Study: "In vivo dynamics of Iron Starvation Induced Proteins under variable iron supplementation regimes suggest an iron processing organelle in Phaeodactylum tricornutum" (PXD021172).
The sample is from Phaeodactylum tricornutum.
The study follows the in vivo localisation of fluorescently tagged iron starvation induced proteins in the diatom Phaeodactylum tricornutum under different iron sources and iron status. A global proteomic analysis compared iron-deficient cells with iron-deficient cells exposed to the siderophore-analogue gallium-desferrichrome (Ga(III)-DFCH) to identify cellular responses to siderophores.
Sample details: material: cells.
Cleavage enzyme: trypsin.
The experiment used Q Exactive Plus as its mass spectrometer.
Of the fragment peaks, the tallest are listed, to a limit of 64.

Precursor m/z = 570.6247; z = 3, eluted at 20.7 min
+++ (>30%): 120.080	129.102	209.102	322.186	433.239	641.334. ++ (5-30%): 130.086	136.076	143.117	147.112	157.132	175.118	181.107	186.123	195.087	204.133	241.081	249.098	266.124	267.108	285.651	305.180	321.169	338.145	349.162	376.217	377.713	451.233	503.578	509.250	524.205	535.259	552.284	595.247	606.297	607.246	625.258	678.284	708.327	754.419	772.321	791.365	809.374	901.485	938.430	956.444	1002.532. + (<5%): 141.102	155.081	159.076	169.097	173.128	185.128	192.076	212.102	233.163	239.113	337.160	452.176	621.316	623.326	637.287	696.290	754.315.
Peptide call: IAHEEGATFIAHGATGK, probability 99%
Mass error: -0.6 ppm | Matched intensity: 81% | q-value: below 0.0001 | From protein: Argininosuccinate synthase (PTTT1_LOCUS7083, A0A8J9SPG7) | Protein positions: 107-123 | Species: Phaeodactylum tricornutum | Neutral mass: 1708.852 Da | Stretches of unproven order: I1-A2, E5-G6
What each peak is: immonium F = 120.080 | y1-H2O+ = 129.102 | y1-NH3+ = 130.086 | y1+ = 147.112 | a2+ = 157.132 | internal TG = 159.076 | internal AH-CO = 181.107 | b2+ = 185.128 | y2-H2O+ = 186.123 | internal HG = 195.087 | y2+ = 204.133 | internal AH = 209.102 | internal HE-CO = 239.113 | internal HE-H2O = 249.098 | internal AHG = 266.124 | internal HE = 267.108 | y6++ = 285.651 | y3+ = 305.180 | y7++ = 321.169 | b3+ = 322.186 | internal AHGA = 337.160 | internal AHE = 338.145 | y4+ = 376.217 | y8++ = 377.713 | y5+ = 433.239 | b4+ = 451.233 | y15+++ = 509.250 | y6-H2O+ = 552.284 | y13-H2O++ = 621.316 | y7-H2O+ = 623.326 | b6+ = 637.287 | y7+ = 641.334 | b7+ = 708.327 | y8+ = 754.419 | b8-H2O+ = 791.365 | b8+ = 809.374 | y9+ = 901.485 | b9-H2O+ = 938.430 | b9+ = 956.444 | y10+ = 1002.532